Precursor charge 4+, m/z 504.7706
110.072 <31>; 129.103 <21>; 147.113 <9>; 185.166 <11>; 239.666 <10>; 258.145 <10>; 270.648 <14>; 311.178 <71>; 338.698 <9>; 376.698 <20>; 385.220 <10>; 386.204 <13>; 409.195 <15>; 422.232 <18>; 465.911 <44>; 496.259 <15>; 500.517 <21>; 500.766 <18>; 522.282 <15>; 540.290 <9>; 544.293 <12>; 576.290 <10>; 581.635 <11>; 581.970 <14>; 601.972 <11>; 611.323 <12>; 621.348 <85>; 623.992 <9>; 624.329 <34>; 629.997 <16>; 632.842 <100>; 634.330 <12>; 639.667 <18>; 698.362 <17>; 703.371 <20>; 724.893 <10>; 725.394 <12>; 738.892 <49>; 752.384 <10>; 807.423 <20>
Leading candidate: VIRHDMPDRTLAAHQQK (99%)
Molecular formula: C85H142N30O25S
Theoretical neutral mass: 2015.0483 Da
Matched intensity: 85%
Cleavages seen: 8 of 16
Neutral mass: 2015.053 Da
Residues the ladder does not order: R3-D5, P7-A12
Identified fragments:
110.072 Imm-H
129.103 y1-H2O
147.113 y1
185.166 a2
258.145 y2-NH3
270.648 y4++
311.178 b5++
376.698 b6++
385.220 y3-H2O
386.204 y3-NH3
409.195 RHD internal
422.232 y11+++
465.911 y12+++
500.517 prec-NH3++++
500.766 prec-NH3++++ isotope
522.282 y4-H2O
540.290 y4
601.972 y15+++
611.323 y5
621.348 b5
623.992 b16+++
624.329 y11-NH3++
632.842 y11++
639.667 y16+++
698.362 y12++
703.371 b12++
738.892 b13++
752.384 b6
807.423 b14++

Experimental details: The sample was taken from Homo sapiens. Enzyme: trypsin. Acquired with HCD fragmentation.